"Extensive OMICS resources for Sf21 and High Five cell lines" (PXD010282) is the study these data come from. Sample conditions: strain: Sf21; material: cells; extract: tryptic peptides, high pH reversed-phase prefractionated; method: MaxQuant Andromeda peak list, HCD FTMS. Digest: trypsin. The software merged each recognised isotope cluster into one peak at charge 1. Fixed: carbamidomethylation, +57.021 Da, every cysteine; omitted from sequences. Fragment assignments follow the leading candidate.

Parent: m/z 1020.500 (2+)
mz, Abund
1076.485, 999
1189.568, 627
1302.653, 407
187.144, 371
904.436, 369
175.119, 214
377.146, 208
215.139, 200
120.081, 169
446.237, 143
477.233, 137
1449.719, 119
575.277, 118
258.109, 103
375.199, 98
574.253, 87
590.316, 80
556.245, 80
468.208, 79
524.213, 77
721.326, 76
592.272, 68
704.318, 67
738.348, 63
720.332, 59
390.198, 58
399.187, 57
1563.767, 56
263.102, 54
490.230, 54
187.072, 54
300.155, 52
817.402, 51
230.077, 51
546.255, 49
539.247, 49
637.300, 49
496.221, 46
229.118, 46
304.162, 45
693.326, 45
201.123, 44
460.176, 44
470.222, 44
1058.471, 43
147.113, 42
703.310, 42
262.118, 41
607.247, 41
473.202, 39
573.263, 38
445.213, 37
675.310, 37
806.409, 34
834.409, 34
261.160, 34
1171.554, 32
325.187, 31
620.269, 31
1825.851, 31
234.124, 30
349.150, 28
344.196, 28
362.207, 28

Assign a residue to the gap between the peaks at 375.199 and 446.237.
Difference 71.038, in line with alanine (A) (residue mass 71.037).

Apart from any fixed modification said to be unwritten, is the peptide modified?
No.

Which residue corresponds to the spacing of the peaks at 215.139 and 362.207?
gap=147.068; residue=phenylalanine (F); residue mass=147.068

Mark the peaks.
175.119 [y1]; 304.162 [y2]; 375.199 [y3]; 446.237 [y4]; 575.277 [y5]; 704.318 [y6]; 817.402 [y7]; 904.436 [y8]; 1076.485 [y10]; 1189.568 [y11]; 1302.653 [y12]; 1449.719 [y13]; 1563.767 [y14]; 1825.851 [y16]; 215.139 [b2]; 362.207 [b3]; 477.233 [b4]; 738.348 [b6]; 1058.471 [y10-H2O]; 1171.554 [y11-H2O]; 344.196 [b3-H2O]; 573.263 [b5-H2O]; 574.253 [b5-NH3]; 720.332 [b6-H2O]; 721.326 [b6-NH3]; 834.409 [b7-NH3]; 187.144 [a2]; 201.123 [internal SI]; 230.077 [internal DN]; 234.124 [internal NF-CO]; 261.160 [internal IF]; 262.118 [internal NF]; 263.102 [internal FD]; 377.146 [internal FDN]; 490.230 [internal IFDN]; 524.213 [internal FDNF]; 120.081 [F immonium]

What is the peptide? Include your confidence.
TIFDNFLIGDSIEEAAER (99%)